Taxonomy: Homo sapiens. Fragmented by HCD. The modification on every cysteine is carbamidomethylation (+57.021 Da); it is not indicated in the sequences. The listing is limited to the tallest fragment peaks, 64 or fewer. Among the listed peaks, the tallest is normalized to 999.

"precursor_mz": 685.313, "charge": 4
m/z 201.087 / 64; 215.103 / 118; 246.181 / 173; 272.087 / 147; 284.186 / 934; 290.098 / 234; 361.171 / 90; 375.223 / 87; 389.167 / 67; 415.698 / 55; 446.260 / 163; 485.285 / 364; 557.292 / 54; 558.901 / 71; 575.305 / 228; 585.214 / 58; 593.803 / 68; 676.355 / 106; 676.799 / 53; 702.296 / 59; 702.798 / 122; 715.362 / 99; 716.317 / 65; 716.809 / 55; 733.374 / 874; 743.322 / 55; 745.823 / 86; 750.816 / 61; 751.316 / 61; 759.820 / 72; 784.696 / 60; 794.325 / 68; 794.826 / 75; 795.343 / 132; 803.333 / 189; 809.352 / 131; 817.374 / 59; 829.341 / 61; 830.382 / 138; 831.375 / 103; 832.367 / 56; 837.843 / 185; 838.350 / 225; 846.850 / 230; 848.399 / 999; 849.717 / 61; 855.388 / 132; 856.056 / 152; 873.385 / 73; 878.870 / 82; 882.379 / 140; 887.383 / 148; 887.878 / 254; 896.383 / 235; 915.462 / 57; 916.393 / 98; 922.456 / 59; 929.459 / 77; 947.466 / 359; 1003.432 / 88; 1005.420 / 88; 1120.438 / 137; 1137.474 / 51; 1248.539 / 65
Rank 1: SSDVTDREDDKNQDSVVN(deam)GTEAEVK (confidence 0.99)
PTMs: deamidation on N18
Calculated monoisotopic mass: 2737.2162 Da
Explained intensity: 66%
Species: Homo sapiens
Order not shown by the fragments: T5-D9, N12-Q13, V24-K25
Explained peaks: 201.087 (int EA); 215.103 (int DV); 246.181 (y2); 272.087 (b3-H2O); 290.098 (b3); 361.171 (a4); 375.223 (y3); 389.167 (b4); 415.698 (y8-H2O++); 446.260 (y4); 557.292 (y5-H2O); 575.305 (y5); 676.355 (y6); 715.362 (y7-H2O); 733.374 (y7); 745.823 (b13++); 794.325 (b14-H2O++); 794.826 (b14-NH3++); 803.333 (b14++); 830.382 (y8-H2O); 831.375 (y8-NH3); 837.843 (b15-H2O++); 838.350 (b15-H2O++ iso1); 846.850 (b15++); 848.399 (y8); 855.388 (y23+++); 887.383 (b16-H2O++); 887.878 (b16-NH3++); 896.383 (b16++); 929.459 (y9-H2O); 947.466 (y9); 1003.432 (b18++); 1005.420 (b9); 1120.438 (b10); 1248.539 (b11)